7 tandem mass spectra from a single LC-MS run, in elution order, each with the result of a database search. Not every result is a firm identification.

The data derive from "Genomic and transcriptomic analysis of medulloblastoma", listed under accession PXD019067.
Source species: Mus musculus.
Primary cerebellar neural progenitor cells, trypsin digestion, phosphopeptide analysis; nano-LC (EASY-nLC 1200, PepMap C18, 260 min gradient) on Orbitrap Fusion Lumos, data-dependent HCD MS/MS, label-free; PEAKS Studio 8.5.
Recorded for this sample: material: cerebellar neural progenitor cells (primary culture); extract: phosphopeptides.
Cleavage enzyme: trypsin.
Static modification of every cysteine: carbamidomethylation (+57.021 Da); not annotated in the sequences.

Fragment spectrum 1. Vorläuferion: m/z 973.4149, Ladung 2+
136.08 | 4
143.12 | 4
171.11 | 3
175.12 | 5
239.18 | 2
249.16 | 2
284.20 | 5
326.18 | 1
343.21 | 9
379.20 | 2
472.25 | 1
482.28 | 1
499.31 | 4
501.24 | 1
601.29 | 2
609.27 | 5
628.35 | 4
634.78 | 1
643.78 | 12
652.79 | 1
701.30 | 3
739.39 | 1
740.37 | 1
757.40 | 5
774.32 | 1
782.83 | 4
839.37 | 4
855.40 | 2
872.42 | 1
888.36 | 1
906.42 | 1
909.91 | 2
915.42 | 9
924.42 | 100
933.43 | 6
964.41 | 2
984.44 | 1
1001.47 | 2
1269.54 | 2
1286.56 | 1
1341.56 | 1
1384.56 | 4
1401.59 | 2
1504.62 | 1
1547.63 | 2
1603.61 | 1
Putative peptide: GLLYDS(+79.97)SEEDEERPAR
Posterior probability: 0.95
Other contenders: none
Precursor error: +2.6 ppm
Share of listed intensity explained: 83%
Protein: DNA replication licensing factor MCM2 (Mcm2, P97310)
Labelled peaks:
136.08 | 4 (immonium Y)
143.12 | 4 (a2)
171.11 | 3 (b2)
175.12 | 5 (y1)
239.18 | 2 (unknown)
249.16 | 2 (unknown)
284.20 | 5 (b3)
326.18 | 1 (y3-NH3)
343.21 | 9 (y3)
379.20 | 2 (unknown)
472.25 | 1 (unknown)
482.28 | 1 (y4-NH3)
499.31 | 4 (y4)
501.24 | 1 (y8++)
601.29 | 2 (unknown)
609.27 | 5 (y10++)
628.35 | 4 (y5)
634.78 | 1 (unknown)
643.78 | 12 (y11-H3PO4++)
652.79 | 1 (unknown)
701.30 | 3 (y12-H3PO4++)
739.39 | 1 (y6-H2O)
740.37 | 1 (y6-NH3)
757.40 | 5 (y6)
774.32 | 1 (unknown)
782.83 | 4 (y13-H3PO4++)
839.37 | 4 (y14-H3PO4++)
855.40 | 2 (y7-NH3)
872.42 | 1 (y7)
888.36 | 1 (y14++)
906.42 | 1 (unknown)
909.91 | 2 (unknown)
915.42 | 9 (unknown)
924.42 | 100 (parent-H3PO4++)
933.43 | 6 (unknown)
964.41 | 2 (parent-H2O++)
984.44 | 1 (y8-NH3)
1001.47 | 2 (y8)
1269.54 | 2 (unknown)
1286.56 | 1 (y11-H3PO4)
1341.56 | 1 (unknown)
1384.56 | 4 (unknown)
1401.59 | 2 (y12-H3PO4)
1504.62 | 1 (unknown)
1547.63 | 2 (unknown)
1603.61 | 1 (b13)

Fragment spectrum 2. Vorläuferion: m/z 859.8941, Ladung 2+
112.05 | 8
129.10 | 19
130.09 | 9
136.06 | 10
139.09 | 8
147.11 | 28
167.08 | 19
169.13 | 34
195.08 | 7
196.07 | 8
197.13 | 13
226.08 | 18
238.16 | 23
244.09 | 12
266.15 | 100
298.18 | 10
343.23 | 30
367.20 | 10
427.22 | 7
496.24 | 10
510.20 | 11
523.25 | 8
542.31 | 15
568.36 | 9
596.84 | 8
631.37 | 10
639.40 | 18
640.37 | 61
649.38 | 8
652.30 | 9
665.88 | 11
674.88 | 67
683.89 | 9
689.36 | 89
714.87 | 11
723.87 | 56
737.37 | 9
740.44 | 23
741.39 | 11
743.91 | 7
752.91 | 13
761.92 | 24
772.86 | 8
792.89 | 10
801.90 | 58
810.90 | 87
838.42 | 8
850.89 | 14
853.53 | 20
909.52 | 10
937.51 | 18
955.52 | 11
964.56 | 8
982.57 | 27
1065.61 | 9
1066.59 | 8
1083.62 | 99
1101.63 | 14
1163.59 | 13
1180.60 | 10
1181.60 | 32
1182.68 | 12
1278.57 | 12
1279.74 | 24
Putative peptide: SSS(+79.97)PVTELTARS(+79.97)PVK
Posterior probability: 0.98
Other contenders: none
Precursor error: +2.8 ppm
Share of listed intensity explained: 58%
Protein: Serine/arginine repetitive matrix protein 2 (Srrm2, Q8BTI8)
Labelled peaks:
112.05 | 8 (unknown)
129.10 | 19 (y1-H2O)
130.09 | 9 (y1-NH3)
136.06 | 10 (unknown)
139.09 | 8 (unknown)
147.11 | 28 (y1)
167.08 | 19 (unknown)
169.13 | 34 (internal PV-CO)
195.08 | 7 (unknown)
196.07 | 8 (unknown)
197.13 | 13 (internal PV)
226.08 | 18 (unknown)
238.16 | 23 (unknown)
244.09 | 12 (b3-H3PO4)
266.15 | 100 (unknown)
298.18 | 10 (internal PVT)
343.23 | 30 (y3)
367.20 | 10 (unknown)
427.22 | 7 (internal PVTE)
496.24 | 10 (unknown)
510.20 | 11 (unknown)
523.25 | 8 (unknown)
542.31 | 15 (y10-H3PO4++)
568.36 | 9 (y5-H3PO4)
596.84 | 8 (unknown)
631.37 | 10 (unknown)
639.40 | 18 (y6-H3PO4)
640.37 | 61 (y12-H3PO4++)
649.38 | 8 (unknown)
652.30 | 9 (unknown)
665.88 | 11 (unknown)
674.88 | 67 (unknown)
683.89 | 9 (unknown)
689.36 | 89 (y12++)
714.87 | 11 (unknown)
723.87 | 56 (y13-H3PO4++)
737.37 | 9 (y6)
740.44 | 23 (y7-H3PO4)
741.39 | 11 (unknown)
743.91 | 7 (unknown)
752.91 | 13 (unknown)
761.92 | 24 (unknown)
772.86 | 8 (y13++)
792.89 | 10 (unknown)
801.90 | 58 (unknown)
810.90 | 87 (parent-H3PO4++)
838.42 | 8 (y7)
850.89 | 14 (parent-H2O++)
853.53 | 20 (y8-H3PO4)
909.52 | 10 (unknown)
937.51 | 18 (unknown)
955.52 | 11 (unknown)
964.56 | 8 (unknown)
982.57 | 27 (y9-H3PO4)
1065.61 | 9 (unknown)
1066.59 | 8 (unknown)
1083.62 | 99 (y10-H3PO4)
1101.63 | 14 (unknown)
1163.59 | 13 (y10-H2O)
1180.60 | 10 (unknown)
1181.60 | 32 (y10)
1182.68 | 12 (y11-H3PO4)
1278.57 | 12 (b12-H3PO4)
1279.74 | 24 (y12-H3PO4)

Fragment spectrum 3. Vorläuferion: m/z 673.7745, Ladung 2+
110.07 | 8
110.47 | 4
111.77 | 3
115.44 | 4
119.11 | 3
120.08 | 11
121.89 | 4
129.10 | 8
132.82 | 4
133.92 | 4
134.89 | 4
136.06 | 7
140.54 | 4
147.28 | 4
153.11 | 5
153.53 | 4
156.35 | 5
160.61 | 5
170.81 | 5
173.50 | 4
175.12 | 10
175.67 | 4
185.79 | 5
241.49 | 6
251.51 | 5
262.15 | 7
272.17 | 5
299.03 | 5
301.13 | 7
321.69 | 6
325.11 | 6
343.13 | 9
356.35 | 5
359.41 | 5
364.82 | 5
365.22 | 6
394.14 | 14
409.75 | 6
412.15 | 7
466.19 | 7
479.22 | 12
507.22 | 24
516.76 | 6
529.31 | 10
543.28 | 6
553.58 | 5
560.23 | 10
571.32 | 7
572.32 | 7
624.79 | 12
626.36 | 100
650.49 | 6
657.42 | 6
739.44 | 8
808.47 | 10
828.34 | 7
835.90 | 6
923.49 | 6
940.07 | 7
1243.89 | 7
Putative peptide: S(+79.97)SADS(+79.97)LPGPISR
Posterior probability: 0.60
Other contenders: SS(+79.97)ADS(+79.97)LPGPISR [0.40]
Same sequence; the site is what is uncertain.
Protein: Nuclear receptor coactivator 5 (Ncoa5, Q91W39)
Labelled peaks (best match):
110.07 | 8 (unknown)
110.47 | 4 (unknown)
111.77 | 3 (unknown)
115.44 | 4 (unknown)
119.11 | 3 (unknown)
120.08 | 11 (unknown)
121.89 | 4 (unknown)
129.10 | 8 (unknown)
132.82 | 4 (unknown)
133.92 | 4 (unknown)
134.89 | 4 (unknown)
136.06 | 7 (unknown)
140.54 | 4 (unknown)
147.28 | 4 (unknown)
153.11 | 5 (unknown)
153.53 | 4 (unknown)
156.35 | 5 (unknown)
160.61 | 5 (unknown)
170.81 | 5 (unknown)
173.50 | 4 (unknown)
175.12 | 10 (y1)
175.67 | 4 (unknown)
185.79 | 5 (unknown)
241.49 | 6 (unknown)
251.51 | 5 (unknown)
262.15 | 7 (y2)
272.17 | 5 (unknown)
299.03 | 5 (unknown)
301.13 | 7 (unknown)
321.69 | 6 (unknown)
325.11 | 6 (unknown)
343.13 | 9 (b4-H3PO4)
356.35 | 5 (unknown)
359.41 | 5 (unknown)
364.82 | 5 (unknown)
365.22 | 6 (internal LPGP)
394.14 | 14 (unknown)
409.75 | 6 (unknown)
412.15 | 7 (unknown)
466.19 | 7 (unknown)
479.22 | 12 (unknown)
507.22 | 24 (unknown)
516.76 | 6 (unknown)
529.31 | 10 (y5)
543.28 | 6 (unknown)
553.58 | 5 (unknown)
560.23 | 10 (unknown)
571.32 | 7 (unknown)
572.32 | 7 (unknown)
624.79 | 12 (parent-H3PO4++)
626.36 | 100 (y6)
650.49 | 6 (unknown)
657.42 | 6 (unknown)
739.44 | 8 (y7)
808.47 | 10 (y8-H3PO4)
828.34 | 7 (unknown)
835.90 | 6 (unknown)
923.49 | 6 (y9-H3PO4)
940.07 | 7 (unknown)
1243.89 | 7 (unknown)

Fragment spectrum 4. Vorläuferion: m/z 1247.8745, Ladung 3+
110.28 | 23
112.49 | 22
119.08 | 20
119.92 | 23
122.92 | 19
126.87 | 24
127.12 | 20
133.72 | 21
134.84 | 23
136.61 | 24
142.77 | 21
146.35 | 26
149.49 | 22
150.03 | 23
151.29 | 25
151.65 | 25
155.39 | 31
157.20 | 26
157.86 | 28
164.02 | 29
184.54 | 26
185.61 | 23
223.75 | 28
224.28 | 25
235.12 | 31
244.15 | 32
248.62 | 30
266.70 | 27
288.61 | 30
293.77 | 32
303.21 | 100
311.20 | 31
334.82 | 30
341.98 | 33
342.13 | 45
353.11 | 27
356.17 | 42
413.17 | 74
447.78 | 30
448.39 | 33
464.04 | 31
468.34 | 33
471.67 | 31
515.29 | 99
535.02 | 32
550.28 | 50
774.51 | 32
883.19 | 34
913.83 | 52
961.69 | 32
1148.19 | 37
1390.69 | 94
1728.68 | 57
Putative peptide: MLPHAPGVQM(+15.99)QAIPEDAIPEES(+79.97)GDEDEEDPDKR
Posterior probability: 0.60
Other contenders: none
Labelled peaks:
110.28 | 23 (unknown)
112.49 | 22 (unknown)
119.08 | 20 (unknown)
119.92 | 23 (unknown)
122.92 | 19 (unknown)
126.87 | 24 (unknown)
127.12 | 20 (unknown)
133.72 | 21 (unknown)
134.84 | 23 (unknown)
136.61 | 24 (unknown)
142.77 | 21 (unknown)
146.35 | 26 (unknown)
149.49 | 22 (unknown)
150.03 | 23 (unknown)
151.29 | 25 (unknown)
151.65 | 25 (unknown)
155.39 | 31 (unknown)
157.20 | 26 (unknown)
157.86 | 28 (unknown)
164.02 | 29 (unknown)
184.54 | 26 (unknown)
185.61 | 23 (unknown)
223.75 | 28 (unknown)
224.28 | 25 (unknown)
235.12 | 31 (unknown)
244.15 | 32 (unknown)
248.62 | 30 (unknown)
266.70 | 27 (unknown)
288.61 | 30 (unknown)
293.77 | 32 (unknown)
303.21 | 100 (y2)
311.20 | 31 (unknown)
334.82 | 30 (unknown)
341.98 | 33 (unknown)
342.13 | 45 (internal PED)
353.11 | 27 (unknown)
356.17 | 42 (unknown)
413.17 | 74 (internal PEDA)
447.78 | 30 (unknown)
448.39 | 33 (unknown)
464.04 | 31 (unknown)
468.34 | 33 (unknown)
471.67 | 31 (unknown)
515.29 | 99 (y4)
535.02 | 32 (unknown)
550.28 | 50 (b5)
774.51 | 32 (unknown)
883.19 | 34 (unknown)
913.83 | 52 (y15++)
961.69 | 32 (unknown)
1148.19 | 37 (unknown)
1390.69 | 94 (b13)
1728.68 | 57 (y15-H3PO4)

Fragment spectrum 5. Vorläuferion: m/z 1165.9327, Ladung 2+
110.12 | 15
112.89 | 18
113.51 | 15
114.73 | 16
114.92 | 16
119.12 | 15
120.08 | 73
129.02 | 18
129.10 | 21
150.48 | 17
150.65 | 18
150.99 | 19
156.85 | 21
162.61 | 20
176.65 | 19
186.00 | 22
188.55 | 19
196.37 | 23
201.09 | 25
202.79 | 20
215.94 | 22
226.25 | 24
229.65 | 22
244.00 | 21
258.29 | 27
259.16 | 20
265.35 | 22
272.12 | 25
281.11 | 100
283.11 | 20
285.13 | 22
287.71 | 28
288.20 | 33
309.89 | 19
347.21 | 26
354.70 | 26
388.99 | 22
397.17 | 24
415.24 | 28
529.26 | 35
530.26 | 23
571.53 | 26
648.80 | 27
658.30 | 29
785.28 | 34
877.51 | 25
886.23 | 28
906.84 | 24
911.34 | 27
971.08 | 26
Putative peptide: AEAKEESEES(+79.97)DEDM(+15.99)GFGLFD
Posterior probability: 0.50
Other contenders: AEAKEES(+79.97)EESDEDM(+15.99)GFGLFD [0.40]
Same sequence; the site is what is uncertain.
Protein: Large ribosomal subunit protein uL10 (Rplp0, P14869)
Labelled peaks (best match):
110.12 | 15 (unknown)
112.89 | 18 (unknown)
113.51 | 15 (unknown)
114.73 | 16 (unknown)
114.92 | 16 (unknown)
119.12 | 15 (unknown)
120.08 | 73 (immonium F)
129.02 | 18 (unknown)
129.10 | 21 (unknown)
150.48 | 17 (unknown)
150.65 | 18 (unknown)
150.99 | 19 (unknown)
156.85 | 21 (unknown)
162.61 | 20 (unknown)
176.65 | 19 (unknown)
186.00 | 22 (unknown)
188.55 | 19 (unknown)
196.37 | 23 (unknown)
201.09 | 25 (b2)
202.79 | 20 (unknown)
215.94 | 22 (unknown)
226.25 | 24 (unknown)
229.65 | 22 (unknown)
244.00 | 21 (unknown)
258.29 | 27 (unknown)
259.16 | 20 (unknown)
265.35 | 22 (unknown)
272.12 | 25 (b3)
281.11 | 100 (y2)
283.11 | 20 (unknown)
285.13 | 22 (unknown)
287.71 | 28 (unknown)
288.20 | 33 (unknown)
309.89 | 19 (unknown)
347.21 | 26 (unknown)
354.70 | 26 (unknown)
388.99 | 22 (unknown)
397.17 | 24 (unknown)
415.24 | 28 (unknown)
529.26 | 35 (b5)
530.26 | 23 (unknown)
571.53 | 26 (unknown)
648.80 | 27 (unknown)
658.30 | 29 (b6)
785.28 | 34 (unknown)
877.51 | 25 (unknown)
886.23 | 28 (unknown)
906.84 | 24 (unknown)
911.34 | 27 (unknown)
971.08 | 26 (unknown)

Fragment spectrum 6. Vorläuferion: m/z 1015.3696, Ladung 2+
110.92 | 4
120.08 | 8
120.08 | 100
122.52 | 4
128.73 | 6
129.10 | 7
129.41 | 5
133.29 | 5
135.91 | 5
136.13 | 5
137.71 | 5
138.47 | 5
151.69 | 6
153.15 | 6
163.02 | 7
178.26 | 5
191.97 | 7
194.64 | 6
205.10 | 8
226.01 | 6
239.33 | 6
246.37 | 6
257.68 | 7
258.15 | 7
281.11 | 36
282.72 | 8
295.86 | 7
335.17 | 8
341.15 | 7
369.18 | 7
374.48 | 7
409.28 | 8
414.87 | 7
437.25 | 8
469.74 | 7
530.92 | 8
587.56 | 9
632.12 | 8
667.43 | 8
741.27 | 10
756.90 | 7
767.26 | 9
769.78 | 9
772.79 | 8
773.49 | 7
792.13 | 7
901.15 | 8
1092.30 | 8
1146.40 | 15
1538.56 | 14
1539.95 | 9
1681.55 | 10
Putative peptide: KEESEES(+79.97)DDDMGFGLFD
Posterior probability: 0.55
Other contenders: KEES(+79.97)EESDDDMGFGLFD [0.35]
Same sequence; the site is what is uncertain.
Labelled peaks (best match):
110.92 | 4 (unknown)
120.08 | 8 (unknown)
120.08 | 100 (immonium F)
122.52 | 4 (unknown)
128.73 | 6 (unknown)
129.10 | 7 (unknown)
129.41 | 5 (unknown)
133.29 | 5 (unknown)
135.91 | 5 (unknown)
136.13 | 5 (unknown)
137.71 | 5 (unknown)
138.47 | 5 (unknown)
151.69 | 6 (unknown)
153.15 | 6 (unknown)
163.02 | 7 (unknown)
178.26 | 5 (unknown)
191.97 | 7 (unknown)
194.64 | 6 (unknown)
205.10 | 8 (unknown)
226.01 | 6 (unknown)
239.33 | 6 (unknown)
246.37 | 6 (unknown)
257.68 | 7 (unknown)
258.15 | 7 (b2)
281.11 | 36 (y2)
282.72 | 8 (unknown)
295.86 | 7 (unknown)
335.17 | 8 (unknown)
341.15 | 7 (unknown)
369.18 | 7 (b3-H2O)
374.48 | 7 (unknown)
409.28 | 8 (unknown)
414.87 | 7 (unknown)
437.25 | 8 (unknown)
469.74 | 7 (unknown)
530.92 | 8 (unknown)
587.56 | 9 (unknown)
632.12 | 8 (unknown)
667.43 | 8 (unknown)
741.27 | 10 (b13-H3PO4++)
756.90 | 7 (unknown)
767.26 | 9 (unknown)
769.78 | 9 (b14-H3PO4++)
772.79 | 8 (unknown)
773.49 | 7 (unknown)
792.13 | 7 (unknown)
901.15 | 8 (unknown)
1092.30 | 8 (unknown)
1146.40 | 15 (b10-H3PO4)
1538.56 | 14 (b14-H3PO4)
1539.95 | 9 (unknown)
1681.55 | 10 (unknown)

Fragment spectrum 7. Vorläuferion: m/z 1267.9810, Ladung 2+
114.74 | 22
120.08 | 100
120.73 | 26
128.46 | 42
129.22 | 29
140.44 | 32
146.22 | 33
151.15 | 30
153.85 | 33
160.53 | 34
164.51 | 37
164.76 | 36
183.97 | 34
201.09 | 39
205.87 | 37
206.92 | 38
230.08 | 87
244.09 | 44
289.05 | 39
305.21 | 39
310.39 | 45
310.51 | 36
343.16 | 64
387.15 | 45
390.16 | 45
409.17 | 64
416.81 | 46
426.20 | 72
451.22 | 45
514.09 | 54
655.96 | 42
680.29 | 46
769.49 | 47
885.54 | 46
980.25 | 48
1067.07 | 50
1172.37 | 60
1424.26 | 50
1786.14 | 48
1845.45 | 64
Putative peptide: DNLTLWTSDS(+79.97)AGEECDAAEGAEN
Posterior probability: 0.30
Other contenders: DNLTLWTS(+79.97)DSAGEECDAAEGAEN [0.15]; DNLTLWT(+79.97)SDSAGEECDAAEGAEN [0.10]
Same sequence; the site is what is uncertain.
Labelled peaks (best match):
114.74 | 22 (unknown)
120.08 | 100 (unknown)
120.73 | 26 (unknown)
128.46 | 42 (unknown)
129.22 | 29 (unknown)
140.44 | 32 (unknown)
146.22 | 33 (unknown)
151.15 | 30 (unknown)
153.85 | 33 (unknown)
160.53 | 34 (unknown)
164.51 | 37 (unknown)
164.76 | 36 (unknown)
183.97 | 34 (unknown)
201.09 | 39 (unknown)
205.87 | 37 (unknown)
206.92 | 38 (unknown)
230.08 | 87 (b2)
244.09 | 44 (y2-H2O)
289.05 | 39 (unknown)
305.21 | 39 (unknown)
310.39 | 45 (unknown)
310.51 | 36 (unknown)
343.16 | 64 (b3)
387.15 | 45 (unknown)
390.16 | 45 (y4)
409.17 | 64 (unknown)
416.81 | 46 (unknown)
426.20 | 72 (b4-H2O)
451.22 | 45 (unknown)
514.09 | 54 (unknown)
655.96 | 42 (unknown)
680.29 | 46 (unknown)
769.49 | 47 (unknown)
885.54 | 46 (unknown)
980.25 | 48 (unknown)
1067.07 | 50 (unknown)
1172.37 | 60 (unknown)
1424.26 | 50 (unknown)
1786.14 | 48 (unknown)
1845.45 | 64 (unknown)